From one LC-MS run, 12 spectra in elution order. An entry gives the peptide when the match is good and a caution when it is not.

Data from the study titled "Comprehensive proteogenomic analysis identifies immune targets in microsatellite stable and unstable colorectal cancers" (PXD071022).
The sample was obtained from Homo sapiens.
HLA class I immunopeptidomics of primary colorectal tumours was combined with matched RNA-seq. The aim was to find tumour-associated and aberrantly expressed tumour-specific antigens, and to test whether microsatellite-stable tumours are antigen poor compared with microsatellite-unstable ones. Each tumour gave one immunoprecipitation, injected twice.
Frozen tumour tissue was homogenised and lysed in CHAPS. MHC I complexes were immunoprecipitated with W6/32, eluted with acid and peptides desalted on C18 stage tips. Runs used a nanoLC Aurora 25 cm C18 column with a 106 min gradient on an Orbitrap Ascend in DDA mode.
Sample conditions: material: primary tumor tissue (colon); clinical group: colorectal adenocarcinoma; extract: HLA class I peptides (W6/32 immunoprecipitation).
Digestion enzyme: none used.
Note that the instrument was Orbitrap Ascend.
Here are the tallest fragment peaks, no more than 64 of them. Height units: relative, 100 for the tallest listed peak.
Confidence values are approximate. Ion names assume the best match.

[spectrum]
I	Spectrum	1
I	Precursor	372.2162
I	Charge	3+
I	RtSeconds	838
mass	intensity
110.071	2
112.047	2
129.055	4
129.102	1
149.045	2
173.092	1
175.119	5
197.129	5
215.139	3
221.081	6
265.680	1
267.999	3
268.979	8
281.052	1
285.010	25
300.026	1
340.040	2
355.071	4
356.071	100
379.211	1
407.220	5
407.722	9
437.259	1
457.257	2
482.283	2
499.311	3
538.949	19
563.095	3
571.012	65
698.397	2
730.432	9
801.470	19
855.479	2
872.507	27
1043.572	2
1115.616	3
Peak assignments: 175.119 y1; 265.680 y4++; 730.432 y6; 801.470 y7; 872.507 y8; 855.479 y8-NH3; 215.139 a2
Matches: {"ELAAAERAKR": 0.95}
Molecular formula: C46H83N17O15
Error: +1.2 ppm
Explained intensity: 19%
Species: Homo sapiens

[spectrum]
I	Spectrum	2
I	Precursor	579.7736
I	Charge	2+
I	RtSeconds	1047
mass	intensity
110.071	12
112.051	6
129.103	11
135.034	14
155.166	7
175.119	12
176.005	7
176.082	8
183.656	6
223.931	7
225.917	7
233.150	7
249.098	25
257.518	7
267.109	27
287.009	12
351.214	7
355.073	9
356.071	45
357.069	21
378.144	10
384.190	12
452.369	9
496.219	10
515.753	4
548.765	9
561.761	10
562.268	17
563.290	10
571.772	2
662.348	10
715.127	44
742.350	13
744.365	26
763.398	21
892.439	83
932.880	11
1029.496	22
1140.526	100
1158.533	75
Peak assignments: 233.150 y2; 662.348 y6; 763.398 y7; 892.439 y8; 1029.496 y9; 267.109 b2; 249.098 b2-H2O; 378.144 b3-H2O; 1158.533 parent; 110.071 immonium H
Matches: {"EHETGRESTL": 0.99}
Molecular formula: C46H75N15O20
Error: +1.2 ppm
Explained intensity: 39%
Species: Homo sapiens

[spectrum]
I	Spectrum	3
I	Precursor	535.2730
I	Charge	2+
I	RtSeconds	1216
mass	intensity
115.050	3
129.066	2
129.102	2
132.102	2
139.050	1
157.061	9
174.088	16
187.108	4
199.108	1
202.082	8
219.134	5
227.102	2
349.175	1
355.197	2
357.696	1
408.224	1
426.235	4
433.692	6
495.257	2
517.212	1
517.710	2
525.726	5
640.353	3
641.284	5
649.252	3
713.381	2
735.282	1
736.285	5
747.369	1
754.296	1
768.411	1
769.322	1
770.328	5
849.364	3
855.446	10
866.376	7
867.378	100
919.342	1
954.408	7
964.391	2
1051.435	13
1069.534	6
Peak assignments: 640.353 y5; 768.411 y6; 855.446 y7; 187.108 a2; 1069.534 parent
Matches: {"DVSQNTHLR": 0.90}
Molecular formula: C43H72N16O16
Error: +0.2 ppm
Explained intensity: 9%
Species: Homo sapiens

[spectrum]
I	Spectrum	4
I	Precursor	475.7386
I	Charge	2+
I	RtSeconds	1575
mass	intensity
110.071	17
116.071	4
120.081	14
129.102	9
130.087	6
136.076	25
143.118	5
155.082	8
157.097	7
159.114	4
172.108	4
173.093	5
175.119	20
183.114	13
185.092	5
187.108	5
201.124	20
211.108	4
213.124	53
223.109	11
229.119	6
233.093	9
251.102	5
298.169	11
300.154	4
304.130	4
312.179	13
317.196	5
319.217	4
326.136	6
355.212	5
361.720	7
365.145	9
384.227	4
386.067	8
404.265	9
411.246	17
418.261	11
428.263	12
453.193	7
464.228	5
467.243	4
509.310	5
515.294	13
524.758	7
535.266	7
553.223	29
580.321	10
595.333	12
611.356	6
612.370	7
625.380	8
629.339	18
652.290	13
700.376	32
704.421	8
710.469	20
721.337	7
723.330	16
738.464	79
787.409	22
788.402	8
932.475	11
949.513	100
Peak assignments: 175.119 y1; 428.263 y4; 515.294 y5; 629.339 y6; 700.376 y7; 787.409 y8; 251.102 b2; 233.093 b2-H2O; 304.130 b3-H2O; 223.109 a2; 136.076 immonium Y
Matches: {"YSANSPVGR": 0.99}
Molecular formula: C40H63N13O14
Error: +0.9 ppm
Explained intensity: 20%
Species: Homo sapiens

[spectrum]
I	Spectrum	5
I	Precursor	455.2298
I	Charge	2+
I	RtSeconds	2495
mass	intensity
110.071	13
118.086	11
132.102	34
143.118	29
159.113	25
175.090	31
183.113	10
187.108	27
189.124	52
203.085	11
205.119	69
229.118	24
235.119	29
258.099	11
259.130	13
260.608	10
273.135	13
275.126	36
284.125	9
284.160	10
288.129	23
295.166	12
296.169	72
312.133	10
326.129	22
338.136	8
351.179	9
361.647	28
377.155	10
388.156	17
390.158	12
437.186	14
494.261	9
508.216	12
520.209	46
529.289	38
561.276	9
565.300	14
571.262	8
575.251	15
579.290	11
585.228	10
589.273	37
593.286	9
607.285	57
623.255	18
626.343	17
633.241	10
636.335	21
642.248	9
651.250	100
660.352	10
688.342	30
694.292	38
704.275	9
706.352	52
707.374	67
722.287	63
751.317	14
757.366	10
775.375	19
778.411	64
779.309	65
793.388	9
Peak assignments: 494.261 y4; 565.300 y5; 636.335 y6; 707.374 y7; 778.411 y8; 203.085 b2; 259.130 y2-NH3; 175.090 a2
Matches: {"MAAAAFAEK": 0.90}
Molecular formula: C40H64N10O12S
Error: +2.7 ppm
Explained intensity: 14%
Species: Homo sapiens
Likely also present: HHMGGMAGL (2+, m/z 455.71): 132.102 y1; 189.124 y2; 275.126 b2; 520.209 b5; 651.250 b6; 722.287 b7; 779.309 b8

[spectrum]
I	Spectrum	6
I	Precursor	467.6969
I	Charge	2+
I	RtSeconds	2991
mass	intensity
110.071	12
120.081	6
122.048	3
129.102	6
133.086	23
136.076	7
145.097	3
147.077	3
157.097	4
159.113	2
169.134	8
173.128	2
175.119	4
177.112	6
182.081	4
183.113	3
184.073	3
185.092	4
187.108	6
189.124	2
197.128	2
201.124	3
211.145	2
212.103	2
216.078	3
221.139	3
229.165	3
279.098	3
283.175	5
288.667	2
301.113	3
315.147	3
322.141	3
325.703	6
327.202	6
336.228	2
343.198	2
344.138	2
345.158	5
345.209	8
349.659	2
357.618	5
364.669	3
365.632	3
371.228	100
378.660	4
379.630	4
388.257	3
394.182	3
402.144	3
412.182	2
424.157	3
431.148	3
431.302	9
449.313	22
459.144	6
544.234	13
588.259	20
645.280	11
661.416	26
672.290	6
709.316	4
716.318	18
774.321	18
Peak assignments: none made
Matches: no reliable match

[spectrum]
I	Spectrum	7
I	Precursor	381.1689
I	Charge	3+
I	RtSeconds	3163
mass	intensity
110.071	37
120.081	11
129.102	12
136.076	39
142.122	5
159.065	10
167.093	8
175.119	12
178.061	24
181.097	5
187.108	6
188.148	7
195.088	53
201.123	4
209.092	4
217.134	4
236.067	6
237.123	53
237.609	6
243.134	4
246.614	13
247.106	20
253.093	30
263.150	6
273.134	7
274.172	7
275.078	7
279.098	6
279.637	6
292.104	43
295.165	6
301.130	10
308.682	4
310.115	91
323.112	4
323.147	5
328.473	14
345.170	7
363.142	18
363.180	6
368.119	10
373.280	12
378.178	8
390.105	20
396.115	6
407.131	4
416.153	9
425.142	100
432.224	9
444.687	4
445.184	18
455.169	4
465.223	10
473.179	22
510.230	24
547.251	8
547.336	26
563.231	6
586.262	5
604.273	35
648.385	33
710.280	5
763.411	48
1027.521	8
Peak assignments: 295.165 y2; 432.224 y3; 547.251 y4; 604.273 y5; 195.088 b2; 310.115 b3; 425.142 b4; 710.280 b7; 586.262 y5-H2O; 292.104 b3-H2O; 407.131 b4-H2O; 167.093 a2; 253.093 HD internal; 273.134 HY-CO internal; 301.130 HY internal; 368.119 HDD internal; 473.179 GDHY internal; 110.071 immonium H; 136.076 immonium Y
Matches: {"GHDDLGDHYL": 0.99}
Molecular formula: C49H68N14O18
Error: +1.1 ppm
Explained intensity: 49%
Species: Homo sapiens
Likely also present: ITYDTPFKR (3+, m/z 380.87): 175.119 y1; 547.336 y4; 648.385 y5; 763.411 y6; 1027.521 y8

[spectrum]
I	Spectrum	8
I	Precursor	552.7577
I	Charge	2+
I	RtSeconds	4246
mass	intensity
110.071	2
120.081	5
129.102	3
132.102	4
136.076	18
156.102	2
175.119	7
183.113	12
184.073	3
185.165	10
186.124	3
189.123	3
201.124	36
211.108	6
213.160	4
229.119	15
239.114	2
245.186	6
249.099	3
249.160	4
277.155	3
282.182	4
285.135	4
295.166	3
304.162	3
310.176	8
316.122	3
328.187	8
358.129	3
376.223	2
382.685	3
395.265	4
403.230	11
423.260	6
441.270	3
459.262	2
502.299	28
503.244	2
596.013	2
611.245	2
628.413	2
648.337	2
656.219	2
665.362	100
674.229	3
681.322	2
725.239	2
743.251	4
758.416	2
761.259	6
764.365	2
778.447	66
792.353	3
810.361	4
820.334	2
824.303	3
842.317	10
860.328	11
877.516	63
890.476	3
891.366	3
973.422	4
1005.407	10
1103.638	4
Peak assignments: 132.102 y1; 245.186 y2; 674.229 b5; 761.259 b6; 860.328 b7; 249.099 b2-H2O; 656.219 b5-H2O; 743.251 b6-H2O; 842.317 b7-H2O; 239.114 a2; 110.071 immonium H
Matches: {"EHM[Oxidation]MESVLI": 0.45, "EHMM[Oxidation]ESVLI": 0.45}
Species: Homo sapiens
Likely also present: EVVIYVVER (2+, m/z 553.32): 175.119 y1; 229.119 b2; 304.162 y2; 328.187 b3; 403.230 y3; 441.270 b4; 502.299 y4; 665.362 y5; 778.447 y6; 877.516 y7

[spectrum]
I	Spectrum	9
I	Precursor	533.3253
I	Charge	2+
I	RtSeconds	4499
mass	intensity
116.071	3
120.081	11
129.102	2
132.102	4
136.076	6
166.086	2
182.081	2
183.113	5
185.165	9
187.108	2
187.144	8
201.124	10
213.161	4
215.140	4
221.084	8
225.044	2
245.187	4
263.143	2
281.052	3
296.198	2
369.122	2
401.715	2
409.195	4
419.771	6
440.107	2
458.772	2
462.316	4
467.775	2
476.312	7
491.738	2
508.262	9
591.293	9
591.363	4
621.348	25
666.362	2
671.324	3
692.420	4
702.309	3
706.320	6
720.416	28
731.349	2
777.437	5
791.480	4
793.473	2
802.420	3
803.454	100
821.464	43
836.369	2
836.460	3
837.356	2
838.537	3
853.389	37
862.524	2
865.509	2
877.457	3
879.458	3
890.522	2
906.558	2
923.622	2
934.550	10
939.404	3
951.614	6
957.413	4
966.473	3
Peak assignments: 132.102 y1; 245.187 y2; 409.195 b3; 508.262 b4; 621.348 b5; 720.416 b6; 821.464 b7; 934.550 b8; 467.775 b8++; 803.454 b7-H2O; 458.772 b8-H2O++; 692.420 a6; 793.473 a7; 906.558 a8; 183.113 VT-H2O internal; 185.165 VI-CO internal; 187.144 TI-CO internal; 201.124 VT internal; 213.161 VI internal; 215.140 TI internal
Matches: {"RHDVIVTII": 0.99}
Molecular formula: C48H84N14O13
Error: +1.7 ppm
Explained intensity: 60%
Species: Homo sapiens

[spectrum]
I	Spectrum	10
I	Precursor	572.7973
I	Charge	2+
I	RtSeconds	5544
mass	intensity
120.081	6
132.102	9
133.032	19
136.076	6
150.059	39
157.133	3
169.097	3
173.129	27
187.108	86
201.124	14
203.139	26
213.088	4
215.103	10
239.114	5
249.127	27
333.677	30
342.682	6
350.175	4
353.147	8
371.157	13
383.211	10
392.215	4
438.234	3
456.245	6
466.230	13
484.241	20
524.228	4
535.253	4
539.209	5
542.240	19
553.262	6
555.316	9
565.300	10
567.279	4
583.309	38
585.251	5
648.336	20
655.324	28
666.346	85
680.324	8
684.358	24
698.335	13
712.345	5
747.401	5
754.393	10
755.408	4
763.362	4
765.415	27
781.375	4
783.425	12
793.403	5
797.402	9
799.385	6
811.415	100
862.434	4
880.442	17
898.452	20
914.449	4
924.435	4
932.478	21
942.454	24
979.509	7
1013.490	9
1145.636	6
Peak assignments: 132.102 y1; 203.139 y2; 239.114 b2; 542.240 b5; 655.324 b6; 754.393 b7; 811.415 b8; 942.454 b9; 1013.490 b10; 524.228 b5-H2O; 793.403 b8-H2O
Matches: {"THMTAIVGMAL": 0.99}
Molecular formula: C49H85N13O14S2
Error: +1.8 ppm
Explained intensity: 24%
Species: Homo sapiens

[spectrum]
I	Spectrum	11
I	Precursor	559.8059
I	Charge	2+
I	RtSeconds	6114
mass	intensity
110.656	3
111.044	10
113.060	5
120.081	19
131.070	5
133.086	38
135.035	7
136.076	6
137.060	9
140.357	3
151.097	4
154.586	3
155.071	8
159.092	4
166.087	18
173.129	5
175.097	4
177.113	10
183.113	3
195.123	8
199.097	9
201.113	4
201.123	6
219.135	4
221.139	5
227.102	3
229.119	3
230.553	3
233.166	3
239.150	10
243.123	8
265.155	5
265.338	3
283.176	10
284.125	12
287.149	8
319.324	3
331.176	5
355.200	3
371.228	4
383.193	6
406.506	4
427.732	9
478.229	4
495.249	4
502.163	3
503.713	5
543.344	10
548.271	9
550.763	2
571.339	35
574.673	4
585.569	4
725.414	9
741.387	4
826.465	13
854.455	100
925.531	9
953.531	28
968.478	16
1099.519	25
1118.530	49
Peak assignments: 166.087 y1; 265.155 y2; 548.271 y5; 571.339 b5; 725.414 b7; 854.455 b8; 427.732 b8++; 953.531 b9; 543.344 a5; 826.465 a8; 925.531 a9; 284.125 PGE internal; 383.193 PGEV internal; 120.081 immonium F
Matches: {"MRLGLPGEVF": 0.85}
Molecular formula: C51H83N13O13S
Error: +1.6 ppm
Explained intensity: 44%
Species: Homo sapiens

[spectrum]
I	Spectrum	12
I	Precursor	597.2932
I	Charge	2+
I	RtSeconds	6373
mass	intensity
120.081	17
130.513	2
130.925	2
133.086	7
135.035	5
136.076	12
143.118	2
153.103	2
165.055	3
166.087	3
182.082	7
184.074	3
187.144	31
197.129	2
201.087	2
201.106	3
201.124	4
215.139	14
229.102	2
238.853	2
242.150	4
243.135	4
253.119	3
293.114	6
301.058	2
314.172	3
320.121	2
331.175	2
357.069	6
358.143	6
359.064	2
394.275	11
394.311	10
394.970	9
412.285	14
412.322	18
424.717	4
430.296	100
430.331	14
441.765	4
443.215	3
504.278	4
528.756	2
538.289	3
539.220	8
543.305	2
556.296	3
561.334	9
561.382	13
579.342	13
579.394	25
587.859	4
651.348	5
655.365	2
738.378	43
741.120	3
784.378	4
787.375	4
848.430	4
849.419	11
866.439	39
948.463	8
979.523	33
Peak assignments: 182.082 y1; 539.220 y4; 243.135 b2; 314.172 b3; 443.215 b4; 556.296 b5; 655.365 b6; 293.114 y2-H2O; 538.289 b5-H2O; 215.139 a2; 136.076 immonium Y
Matches: {"ELAELVPMEY": 0.90}
Molecular formula: C54H84N10O18S
Error: +2.7 ppm
Explained intensity: 11%
Species: Homo sapiens